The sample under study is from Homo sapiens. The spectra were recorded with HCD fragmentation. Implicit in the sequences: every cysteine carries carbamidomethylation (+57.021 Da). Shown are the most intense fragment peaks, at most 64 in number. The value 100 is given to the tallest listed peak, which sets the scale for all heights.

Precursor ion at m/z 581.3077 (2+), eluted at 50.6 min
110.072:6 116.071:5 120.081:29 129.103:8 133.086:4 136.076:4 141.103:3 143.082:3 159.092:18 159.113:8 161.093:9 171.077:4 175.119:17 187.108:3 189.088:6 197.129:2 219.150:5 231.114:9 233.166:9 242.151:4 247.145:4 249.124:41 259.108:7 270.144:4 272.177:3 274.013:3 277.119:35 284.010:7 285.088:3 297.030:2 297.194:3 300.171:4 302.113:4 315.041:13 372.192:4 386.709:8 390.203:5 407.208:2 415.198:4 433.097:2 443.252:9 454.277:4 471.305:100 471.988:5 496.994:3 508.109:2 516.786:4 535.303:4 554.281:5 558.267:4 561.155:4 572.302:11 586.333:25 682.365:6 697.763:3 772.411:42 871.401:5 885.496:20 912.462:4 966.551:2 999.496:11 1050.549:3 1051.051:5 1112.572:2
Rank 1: EFLWDPAKR
ID confidence: 99%
Mods: none
Precursor error: +2.6 ppm
Precursor neutral mass: 1160.601 Da
Order not fixed by the main ion series: P6-K8
Ions assigned: imm F (120.081), imm W (159.092), y(1) (175.119), a(2) (249.124), b(2)-H2O (259.108), int. LW-CO (272.177), b(2) (277.119), int. PAK (297.194), int. LW (300.171), int. WD (302.113), b(3)-H2O (372.192), y(6)(2+) (386.709), b(3) (390.203), int. LWD (415.198), y(7)(2+) (443.252), y(4)-NH3 (454.277), y(4) (471.305), y(8)(2+) (516.786), b(4)-H2O (558.267), precursor-H2O(2+) (572.302), y(5) (586.333), y(6) (772.411), y(7) (885.496)